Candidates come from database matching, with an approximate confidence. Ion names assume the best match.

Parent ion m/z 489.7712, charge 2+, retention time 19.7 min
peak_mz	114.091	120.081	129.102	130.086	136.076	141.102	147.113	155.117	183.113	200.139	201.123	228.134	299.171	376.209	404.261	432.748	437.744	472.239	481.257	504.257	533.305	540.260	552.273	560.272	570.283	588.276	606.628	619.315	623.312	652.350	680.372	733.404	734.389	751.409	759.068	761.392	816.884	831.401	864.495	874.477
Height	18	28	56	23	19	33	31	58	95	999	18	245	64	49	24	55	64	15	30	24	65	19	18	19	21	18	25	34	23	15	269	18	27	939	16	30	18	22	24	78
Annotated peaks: 147.113 = y1, 404.261 = y3, 533.305 = y4, 680.372 = y5, 751.409 = y6, 376.209 = y6(2+), 864.495 = y7, 432.748 = y7(2+), 228.134 = b2, 299.171 = b3, 129.102 = y1-18, 130.086 = y1-17, 733.404 = y6-18, 734.389 = y6-17, 200.139 = a2, 481.257 = precursor-17(2+), 504.257 = internal AFER, 120.081 = imm(F)
Top hit: NIAFERTK
Estimated confidence: 0.99
Molecular formula: C43H71N13O13
Theoretical neutral mass: 977.5294 Da
Precursor mass error: -1.6 ppm
Intensity explained: 81%
Bond coverage: 6 of 7
Protein: Ankyrin repeat domain-containing protein 13A (ANKRD13A, Q8IZ07)
Position in protein: 240-247
Residues whose order the peaks leave open: R6-T7

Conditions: Sample species: Homo sapiens. Protein digestion was performed with trypsin. Tandem mass spectra were obtained by HCD.